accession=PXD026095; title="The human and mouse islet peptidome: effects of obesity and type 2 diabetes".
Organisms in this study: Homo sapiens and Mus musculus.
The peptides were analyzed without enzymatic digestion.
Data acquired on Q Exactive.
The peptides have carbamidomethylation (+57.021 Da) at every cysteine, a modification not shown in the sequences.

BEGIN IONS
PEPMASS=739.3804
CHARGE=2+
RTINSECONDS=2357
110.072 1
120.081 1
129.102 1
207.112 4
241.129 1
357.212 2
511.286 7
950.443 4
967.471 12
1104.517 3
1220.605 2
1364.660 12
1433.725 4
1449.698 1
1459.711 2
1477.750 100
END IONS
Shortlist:
  TRAYGFRDPGPQL	90%
Modified residues: none | Chemical formula: C66H100N20O19 | Monoisotopic mass: 1476.7474 Da | Share of listed intensity explained: 84% | Bonds covered: 3 of 12 | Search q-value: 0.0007 | Protein: Chromogranin-A (Chga, P26339) | Order not fixed by the main ion series: T1-R2, A3-D8, P9-G10, P11-L13
Peak annotations: imm(F) (120.081); b2-NH3 (241.129); y3 (357.212); y5 (511.286); b8-NH3 (950.443); b8 (967.471); b10-NH3 (1104.517); y11 (1220.605); p (1477.750)